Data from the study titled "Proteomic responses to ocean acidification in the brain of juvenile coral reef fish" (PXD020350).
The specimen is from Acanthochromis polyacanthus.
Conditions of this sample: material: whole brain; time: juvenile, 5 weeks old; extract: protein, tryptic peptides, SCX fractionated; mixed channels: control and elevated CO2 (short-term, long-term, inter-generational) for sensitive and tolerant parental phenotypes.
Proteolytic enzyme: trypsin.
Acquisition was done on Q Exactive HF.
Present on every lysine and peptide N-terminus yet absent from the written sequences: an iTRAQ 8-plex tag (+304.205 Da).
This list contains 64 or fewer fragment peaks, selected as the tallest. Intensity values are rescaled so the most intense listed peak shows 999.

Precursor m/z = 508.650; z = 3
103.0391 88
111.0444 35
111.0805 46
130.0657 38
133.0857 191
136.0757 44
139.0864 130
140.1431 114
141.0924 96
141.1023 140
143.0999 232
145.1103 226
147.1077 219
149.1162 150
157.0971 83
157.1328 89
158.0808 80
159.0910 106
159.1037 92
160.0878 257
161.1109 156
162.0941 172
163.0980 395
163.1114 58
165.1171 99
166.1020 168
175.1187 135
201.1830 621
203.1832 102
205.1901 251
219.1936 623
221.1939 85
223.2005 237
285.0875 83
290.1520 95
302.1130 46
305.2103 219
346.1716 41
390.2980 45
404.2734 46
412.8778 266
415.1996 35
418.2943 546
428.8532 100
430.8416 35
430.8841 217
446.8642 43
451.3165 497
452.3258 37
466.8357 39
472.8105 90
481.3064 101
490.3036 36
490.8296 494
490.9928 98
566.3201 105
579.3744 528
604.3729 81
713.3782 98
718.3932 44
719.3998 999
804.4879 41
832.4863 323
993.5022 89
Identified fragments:
- 451.3165: y1
- 579.3744: y3
- 418.2943: b1
- 604.3729: b2
- 719.3998: b3
- 832.4863: b4
- 390.2980: a1
- 804.4879: a4
- 159.0910: W immonium
- 305.2103: cleaved tag
Best candidate: LWDLIAGK
Confidence in the match: 99%
Mods: only the fixed ones | Molecular formula: C58[13C]14H118N16[15N]2O17 | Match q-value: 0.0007 | Measured neutral mass: 1522.928 Da